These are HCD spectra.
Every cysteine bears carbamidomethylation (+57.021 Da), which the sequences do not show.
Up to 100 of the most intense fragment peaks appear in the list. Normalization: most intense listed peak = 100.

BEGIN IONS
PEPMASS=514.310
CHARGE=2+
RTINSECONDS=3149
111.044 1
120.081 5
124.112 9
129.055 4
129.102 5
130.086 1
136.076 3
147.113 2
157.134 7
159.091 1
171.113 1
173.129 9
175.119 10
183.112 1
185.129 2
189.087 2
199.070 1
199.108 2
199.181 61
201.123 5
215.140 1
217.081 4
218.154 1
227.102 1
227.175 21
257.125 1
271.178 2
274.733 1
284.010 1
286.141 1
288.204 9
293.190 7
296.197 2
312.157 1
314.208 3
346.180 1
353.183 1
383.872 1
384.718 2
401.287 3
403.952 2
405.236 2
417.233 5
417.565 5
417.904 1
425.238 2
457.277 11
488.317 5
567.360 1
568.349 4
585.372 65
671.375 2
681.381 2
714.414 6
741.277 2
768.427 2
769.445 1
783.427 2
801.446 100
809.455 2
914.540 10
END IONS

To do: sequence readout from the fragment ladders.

Neutral precursor mass: 1026.605 Da, from m/z 514.310 at charge 2+.

From the C-terminus, the y series, with water plus one proton (19.018) as its origin:
y1 175.119: +156.101 = R
y2 288.204: +113.085 = L/I
y3 401.287: +113.083 = L/I
y4 488.317: +87.030 = S
y5 585.372: +97.055 = P
y6 714.414: +129.042 = E
y7 801.446: +87.032 = S
Interval from the last y ion to the full peptide (MH+): 226.17 = perhaps L/I + L/I

Here is the b series, read from the N-terminus and starting from a proton (1.007):
b2 227.175: +226.168 = perhaps L/I + L/I
b3 314.208: +87.033 = S

From these steps alone: <226.168>SEPSLLR. Each L may be isoleucine.

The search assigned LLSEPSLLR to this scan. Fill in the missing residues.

Gap 226.168 -> LL (226.168)
Peptide mass: 1026.607 Da (calculated).

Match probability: 99%
Peaks accounted for: {"173.129": "int. LS-CO", "175.119": "y_1", "183.112": "int. LS-H2O", "189.087": "int. SE-CO", "199.070": "int. SE-H2O", "199.108": "int. EP-CO", "199.181": "a_2", "201.123": "int. LS", "217.081": "int. SE", "227.102": "int. EP", "227.175": "b_2", "271.178": "y_2-NH3", "288.204": "y_2", "293.190": "y_5++", "296.197": "b_3-H2O", "314.208": "b_3", "401.287": "y_3", "425.238": "b_4-H2O", "488.317": "y_4", "567.360": "y_5-H2O", "568.349": "y_5-NH3", "585.372": "y_5", "714.414": "y_6", "801.446": "y_7"}